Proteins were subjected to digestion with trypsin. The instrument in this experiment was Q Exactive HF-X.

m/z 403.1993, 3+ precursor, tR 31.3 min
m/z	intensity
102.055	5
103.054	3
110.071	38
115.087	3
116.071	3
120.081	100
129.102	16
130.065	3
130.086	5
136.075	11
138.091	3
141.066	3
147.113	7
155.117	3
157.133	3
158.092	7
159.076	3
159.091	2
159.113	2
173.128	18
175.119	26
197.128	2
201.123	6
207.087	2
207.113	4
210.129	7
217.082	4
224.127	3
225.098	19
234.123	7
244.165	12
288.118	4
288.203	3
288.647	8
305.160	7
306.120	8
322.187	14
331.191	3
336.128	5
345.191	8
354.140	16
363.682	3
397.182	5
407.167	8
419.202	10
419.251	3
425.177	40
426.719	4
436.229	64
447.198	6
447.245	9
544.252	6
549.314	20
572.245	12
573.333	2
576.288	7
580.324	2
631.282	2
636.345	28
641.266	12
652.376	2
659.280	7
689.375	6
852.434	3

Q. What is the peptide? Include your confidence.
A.
#1 HSEAFSINFR, 0.99

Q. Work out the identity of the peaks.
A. immonium F (120.08); y3 (436.23); b4 (425.18); immonium H (110.07); y5 (636.35); y1 (175.12); y4 (549.31); b2 (225.10); internal-SI-28 (173.13); b3 (354.14); y2 (322.19); b6-18 (641.27); b5 (572.25); y3-17 (419.20); b4-18 (407.17); y1-17 (158.09); b6 (659.28); y2-17 (305.16); internal-SI (201.12); a5 (544.25); a4 (397.18); b3-18 (336.13); immonium E (102.06); internal-SEA (288.12); internal-SE (217.08); a6 (631.28); b2-18 (207.09)

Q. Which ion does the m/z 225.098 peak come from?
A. You are looking at b2 at m/z 225.098, which corresponds to the first 2 residues (HS), charge 1+.

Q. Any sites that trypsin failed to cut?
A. No missed sites.

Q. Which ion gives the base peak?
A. It is immonium F at m/z 120.081: the immonium ion of phenylalanine.

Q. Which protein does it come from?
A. Alpha-1-antiproteinase (SERPINA1, P34955, Bos taurus), residues 161 to 170.